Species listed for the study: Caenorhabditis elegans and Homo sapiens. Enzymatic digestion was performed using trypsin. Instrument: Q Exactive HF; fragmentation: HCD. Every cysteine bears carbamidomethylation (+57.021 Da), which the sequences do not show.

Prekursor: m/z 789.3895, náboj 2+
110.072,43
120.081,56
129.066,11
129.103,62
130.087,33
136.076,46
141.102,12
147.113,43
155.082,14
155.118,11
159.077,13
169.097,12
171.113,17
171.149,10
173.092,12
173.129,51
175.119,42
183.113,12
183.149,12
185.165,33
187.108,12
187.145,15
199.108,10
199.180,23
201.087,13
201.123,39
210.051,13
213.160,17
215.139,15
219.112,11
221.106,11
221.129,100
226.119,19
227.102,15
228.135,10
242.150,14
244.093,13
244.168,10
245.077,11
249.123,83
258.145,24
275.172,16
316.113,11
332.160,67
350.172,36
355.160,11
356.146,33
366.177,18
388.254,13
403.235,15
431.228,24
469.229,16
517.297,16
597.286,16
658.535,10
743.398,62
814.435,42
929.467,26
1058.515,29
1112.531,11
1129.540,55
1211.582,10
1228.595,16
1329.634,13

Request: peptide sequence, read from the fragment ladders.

The precursor has m/z 789.3895 and charge 2+, which gives a neutral mass of 1576.764 Da.

y-ion series, C-terminus onward, starting at 19.018 (water plus a proton):
y1 147.113: +128.095 = K
y2 275.172: +128.059 = Q
y3 388.254: +113.082 = L/I
y4 517.297: +129.043 = E
y6 743.398: +226.101 = a gap that fits E + P (order open)
y7 814.435: +71.037 = A
y8 929.467: +115.032 = D
y9 1058.515: +129.048 = E
y10 1129.540: +71.025 = A
y11 1228.595: +99.055 = V
y12 1329.634: +101.039 = T
Step from the final y ion to the whole peptide (MH+): 248.14 = a stretch of undetermined residues

b series, read from the N-terminus, beginning at a proton (1.007):
b2 249.123: +248.116 = a gap that fits F + T (order open)
b3 350.172: +101.049 = T

Sequence with mass gaps: [248.116 Da]TVAEDA[226.101 Da]ELQK. L is written for L/I.

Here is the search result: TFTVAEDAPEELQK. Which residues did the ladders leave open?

248.116: TF, 248.116 by calculation
226.101: PE, 226.095 by calculation
Total: 1576.762 Da calculated, 1576.764 Da from the precursor.

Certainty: very strong, 99%
What each peak is:
- y1+, 147.11
- y2+, 275.17
- y3+, 388.25
- y4+, 517.30
- y6+, 743.40
- y7+, 814.44
- y8+, 929.47
- y9+, 1058.52
- y10+, 1129.54
- y11+, 1228.60
- y12+, 1329.63
- b2+, 249.12
- b3+, 350.17
- y1-H2O+, 129.10
- y1-NH3+, 130.09
- y2-NH3+, 258.15
- y10-NH3+, 1112.53
- y11-NH3+, 1211.58
- b3-H2O+, 332.16
- b4-H2O+, 431.23
- a2+, 221.13
- internal AP-CO, 141.10
- internal AP, 169.10
- internal VA, 171.11
- internal AE-CO, 173.09
- internal TV-CO, 173.13
- internal TV-H2O, 183.11
- internal PE-CO, 199.11
- internal AE, 201.09
- internal TV, 201.12
- internal PE, 227.10
- internal LQ, 242.15
- internal ED, 245.08
- internal AED, 316.11
- internal PEE, 356.15
- internal PEEL, 469.23
- internal PEELQ, 597.29
- imm F, 120.08